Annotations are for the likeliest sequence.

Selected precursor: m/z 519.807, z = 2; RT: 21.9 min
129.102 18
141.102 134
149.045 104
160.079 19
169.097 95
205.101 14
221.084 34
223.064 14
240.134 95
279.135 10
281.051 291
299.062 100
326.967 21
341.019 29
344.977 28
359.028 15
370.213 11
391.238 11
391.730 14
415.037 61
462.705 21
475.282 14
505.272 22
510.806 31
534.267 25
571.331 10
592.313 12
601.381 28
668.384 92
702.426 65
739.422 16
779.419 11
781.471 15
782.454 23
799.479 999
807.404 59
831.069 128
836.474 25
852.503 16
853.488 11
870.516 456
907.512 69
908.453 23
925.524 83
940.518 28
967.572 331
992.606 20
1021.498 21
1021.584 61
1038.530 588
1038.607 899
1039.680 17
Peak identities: a2 = 141.102, b2 = 169.097, b3 = 240.134, y7-H2O 2+ = 391.238, y7-NH3 2+ = 391.730, y9-H2O 2+ = 475.282, p-H2O 2+ = 510.806, y5 = 601.381, PTARNK internal = 668.384, y6 = 702.426, b8 = 779.419, y7-H2O = 781.471, y7-NH3 = 782.454, y7 = 799.479, y8-H2O = 852.503, y8-NH3 = 853.488, y8 = 870.516, b9 = 907.512, y9 = 967.572, p = 1038.607
Call: APAPTARNKL (99%)
Modified residues: none | Theoretical neutral mass: 1037.5982 Da | Matched intensity: 64% | Bonds covered: 7 of 9 | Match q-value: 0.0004 | Measured neutral mass: 1037.599 Da | Stretches of unproven order: A6-N8

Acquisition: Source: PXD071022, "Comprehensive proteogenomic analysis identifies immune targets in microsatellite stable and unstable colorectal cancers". The sample originates from Homo sapiens. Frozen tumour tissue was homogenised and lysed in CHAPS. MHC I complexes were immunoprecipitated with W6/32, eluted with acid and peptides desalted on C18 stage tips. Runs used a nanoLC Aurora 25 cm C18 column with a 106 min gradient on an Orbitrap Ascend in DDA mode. Sample details: material: primary tumor tissue (colon); clinical group: colorectal adenocarcinoma; extract: HLA class I peptides (W6/32 immunoprecipitation). Proteolytic digestion was not part of the sample preparation. Data acquired on Orbitrap Ascend.